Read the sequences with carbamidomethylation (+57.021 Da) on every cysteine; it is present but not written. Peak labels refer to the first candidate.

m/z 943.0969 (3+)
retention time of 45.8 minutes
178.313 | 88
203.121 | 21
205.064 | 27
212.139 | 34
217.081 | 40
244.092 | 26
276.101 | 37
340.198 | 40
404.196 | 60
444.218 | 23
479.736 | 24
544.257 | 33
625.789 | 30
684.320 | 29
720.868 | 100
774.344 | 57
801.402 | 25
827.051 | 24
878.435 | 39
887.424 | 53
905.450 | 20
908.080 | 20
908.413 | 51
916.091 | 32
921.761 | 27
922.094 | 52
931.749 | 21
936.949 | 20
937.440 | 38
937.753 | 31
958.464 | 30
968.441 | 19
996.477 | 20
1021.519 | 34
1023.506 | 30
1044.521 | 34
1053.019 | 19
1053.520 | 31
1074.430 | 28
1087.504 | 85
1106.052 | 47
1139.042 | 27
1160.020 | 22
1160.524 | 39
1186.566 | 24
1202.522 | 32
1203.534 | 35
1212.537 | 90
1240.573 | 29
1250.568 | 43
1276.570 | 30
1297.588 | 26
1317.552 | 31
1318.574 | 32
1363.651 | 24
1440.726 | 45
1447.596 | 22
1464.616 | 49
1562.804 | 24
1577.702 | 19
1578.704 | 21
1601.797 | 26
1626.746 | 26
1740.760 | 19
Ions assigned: 1074.430 y10, 1202.522 y11, 1317.552 y12, 1464.616 y13, 1577.702 y14, 1740.760 y15, 1212.537 y22^2+, 1276.570 y24^2+, 404.196 b4, 774.344 b8, 887.424 b9, 444.218 b9^2+, 958.464 b10, 479.736 b10^2+, 1087.504 b11, 544.257 b11^2+, 1250.568 b12, 625.789 b12^2+, 1363.651 b13, 996.477 b18^2+, 1053.019 b19^2+, 1139.042 b21^2+, 217.081 y2-H2O, 1447.596 y13-NH3, 1203.534 y22-H2O^2+, 212.139 b2-CH4SO, 340.198 b4-CH4SO, 1023.506 b11-CH4SO, 1186.566 b12-CH4SO, 936.949 b17-H2O^2+, 937.440 b17-NH3^2+, 921.761 precursor-CH4SO^3+, 205.064 int. M[+15.9949]G, 244.092 int. NE, 276.101 int. M[+15.9949]GA, 922.094 precursor-CH4SO^3+ M+1, 1053.520 b19^2+ M+1, 1578.704 y14 M+1
Sequence: KM[+15.9949]GAPESGLAEYLFDKHTLGDSDNES
Conf.: 99%
Mass error: +1.2 ppm
Intensity explained: 60%
Measured neutral mass: 2826.269 Da

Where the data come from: Sample species: Homo sapiens. The protein sample was treated with trypsin for digestion. Fragment spectra were generated by HCD and measured on Orbitrap Fusion Lumos.